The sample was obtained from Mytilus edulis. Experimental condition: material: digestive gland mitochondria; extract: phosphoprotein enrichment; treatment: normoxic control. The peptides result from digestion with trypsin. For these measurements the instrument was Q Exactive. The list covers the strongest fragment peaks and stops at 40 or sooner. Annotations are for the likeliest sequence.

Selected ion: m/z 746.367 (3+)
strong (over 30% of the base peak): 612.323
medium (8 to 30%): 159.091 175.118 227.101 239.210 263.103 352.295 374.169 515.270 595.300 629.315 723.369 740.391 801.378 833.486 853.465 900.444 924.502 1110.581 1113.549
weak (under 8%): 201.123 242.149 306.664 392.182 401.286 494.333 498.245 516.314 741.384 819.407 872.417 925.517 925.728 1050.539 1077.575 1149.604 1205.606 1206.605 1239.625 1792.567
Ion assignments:
| m/z | ion |
|---|---|
| 159.091 | imm W |
| 175.118 | y1 |
| 227.101 | internal PE |
| 242.149 | internal LQ |
| 263.103 | b2 |
| 306.664 | y5^2 |
| 374.169 | internal PEF |
| 498.245 | y4-NH3 |
| 515.270 | y4 |
| 595.300 | y5-NH3 |
| 612.323 | y5 |
| 741.384 | y12-NH3^2 |
| 853.465 | y7 |
| 924.502 | y8 |
| 1110.581 | y9 |
Best candidate: FDYSPEFLQWALQPPGWR
How sure: 90%
Cleavages seen: 7 of 17 | Taxon: Mytilus edulis | Residues whose order the peaks leave open: F1-D2, Y3-Q9, L12-Q13, P15-W17